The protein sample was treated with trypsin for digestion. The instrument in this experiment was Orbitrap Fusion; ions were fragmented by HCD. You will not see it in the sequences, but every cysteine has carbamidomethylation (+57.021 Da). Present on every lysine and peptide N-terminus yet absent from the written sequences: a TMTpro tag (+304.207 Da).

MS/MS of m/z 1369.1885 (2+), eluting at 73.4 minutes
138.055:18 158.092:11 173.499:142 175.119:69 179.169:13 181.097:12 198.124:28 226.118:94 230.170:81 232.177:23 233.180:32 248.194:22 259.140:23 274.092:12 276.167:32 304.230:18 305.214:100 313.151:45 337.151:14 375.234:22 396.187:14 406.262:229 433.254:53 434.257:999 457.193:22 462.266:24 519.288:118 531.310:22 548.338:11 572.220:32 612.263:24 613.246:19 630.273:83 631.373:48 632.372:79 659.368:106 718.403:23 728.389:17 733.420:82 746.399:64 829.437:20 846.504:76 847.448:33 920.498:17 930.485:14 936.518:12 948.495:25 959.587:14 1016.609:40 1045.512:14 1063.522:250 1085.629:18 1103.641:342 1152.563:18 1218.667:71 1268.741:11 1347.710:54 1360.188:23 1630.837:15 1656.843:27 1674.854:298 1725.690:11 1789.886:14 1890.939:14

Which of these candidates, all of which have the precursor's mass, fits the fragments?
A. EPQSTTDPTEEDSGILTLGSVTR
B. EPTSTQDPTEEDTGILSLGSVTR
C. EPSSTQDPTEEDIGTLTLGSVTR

A, namely EPQSTTDPTEEDSGILTLGSVTR. Matched b and y fragment ions: 24 for A, 16 for B and 11 for C.

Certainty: firm, 99%
Marked peaks: 158.092: y1-NH3, 175.119: y1, 198.124: int(PQ-CO), 226.118: int(PQ), 259.140: y2-NH3, 276.167: y2, 305.214: tag ion, 313.151: int(PQS), 375.234: y3, 406.262: a1, 434.257: b1, 457.193: int(PTEE), 462.266: y4, 519.288: y5, 531.310: b2, 572.220: int(PTEED), 630.273: int(PQSTTD), 631.373: a3, 632.372: y6, 659.368: b3, 718.403: a4, 728.389: b4-H2O, 733.420: y7, 746.399: b4, 829.437: b5-H2O, 846.504: y8, 847.448: b5, 920.498: a6, 930.485: b6-H2O, 948.495: b6, 959.587: y9, 1016.609: y10, 1045.512: b7-H2O, 1063.522: b7, 1085.629: y11-H2O, 1103.641: y11, 1152.563: y22 2+, 1218.667: y12, 1347.710: y13, 1360.188: parent-H2O 2+, 1656.843: y16-H2O, 1674.854: y16, 1789.886: y17, 1890.939: y18